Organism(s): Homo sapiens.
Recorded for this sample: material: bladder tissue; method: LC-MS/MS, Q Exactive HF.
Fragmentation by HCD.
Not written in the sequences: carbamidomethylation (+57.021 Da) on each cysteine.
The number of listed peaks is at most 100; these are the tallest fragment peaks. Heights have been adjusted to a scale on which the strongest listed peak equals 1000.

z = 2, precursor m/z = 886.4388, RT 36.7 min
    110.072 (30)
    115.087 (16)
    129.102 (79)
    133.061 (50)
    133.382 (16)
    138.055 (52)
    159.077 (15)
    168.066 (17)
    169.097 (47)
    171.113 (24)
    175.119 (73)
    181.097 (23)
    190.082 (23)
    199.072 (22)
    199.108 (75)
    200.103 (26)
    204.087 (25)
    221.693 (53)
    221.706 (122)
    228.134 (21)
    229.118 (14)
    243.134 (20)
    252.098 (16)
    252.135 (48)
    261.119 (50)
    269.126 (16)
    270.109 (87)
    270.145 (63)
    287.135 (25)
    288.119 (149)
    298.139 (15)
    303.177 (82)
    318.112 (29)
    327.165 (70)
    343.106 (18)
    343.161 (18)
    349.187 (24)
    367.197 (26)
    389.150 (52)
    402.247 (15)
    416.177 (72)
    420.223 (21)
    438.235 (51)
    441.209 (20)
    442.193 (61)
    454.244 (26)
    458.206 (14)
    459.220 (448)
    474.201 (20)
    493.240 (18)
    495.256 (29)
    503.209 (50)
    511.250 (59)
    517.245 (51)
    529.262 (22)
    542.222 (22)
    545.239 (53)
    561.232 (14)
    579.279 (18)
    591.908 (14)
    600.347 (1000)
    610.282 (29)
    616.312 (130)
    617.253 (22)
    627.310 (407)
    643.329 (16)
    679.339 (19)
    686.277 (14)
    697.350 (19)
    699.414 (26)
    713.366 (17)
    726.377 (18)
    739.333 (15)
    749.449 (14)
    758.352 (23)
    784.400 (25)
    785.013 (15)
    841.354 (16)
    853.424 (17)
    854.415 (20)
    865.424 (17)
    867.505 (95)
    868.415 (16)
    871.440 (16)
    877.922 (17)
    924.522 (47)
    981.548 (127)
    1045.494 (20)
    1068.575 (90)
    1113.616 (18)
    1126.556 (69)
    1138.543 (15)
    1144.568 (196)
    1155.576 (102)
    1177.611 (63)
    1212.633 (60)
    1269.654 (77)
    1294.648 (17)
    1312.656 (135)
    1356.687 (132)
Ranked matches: {"[Acetyl]-SSAQSGGSSGGPAVPTVQR": 0.90}
Calculated monoisotopic mass: 1770.8497 Da
Matched intensity: 39%
Taxon: Homo sapiens
Observed mass: 1770.863 Da
Order not fixed by the main ion series: S1-A3, P12-A13, P15-T16
Peaks accounted for: 175.119 [y(1)], 199.072 [b(2)-18], 269.126 [int SAQ-18], 270.109 [b(3)-18], 287.135 [int SAQ], 288.119 [b(3)], 303.177 [y(2)], 402.247 [y(3)], 416.177 [b(4)], 503.209 [b(5)], 542.222 [b(6)-18], 600.347 [y(5)], 617.253 [b(7)], 686.277 [b(8)-18], 699.414 [y(6)], 867.505 [y(8)], 877.922 [precursor-17(2+)], 924.522 [y(9)], 981.548 [y(10)], 1068.575 [y(11)], 1212.633 [y(13)], 1269.654 [y(14)], 1356.687 [y(15)]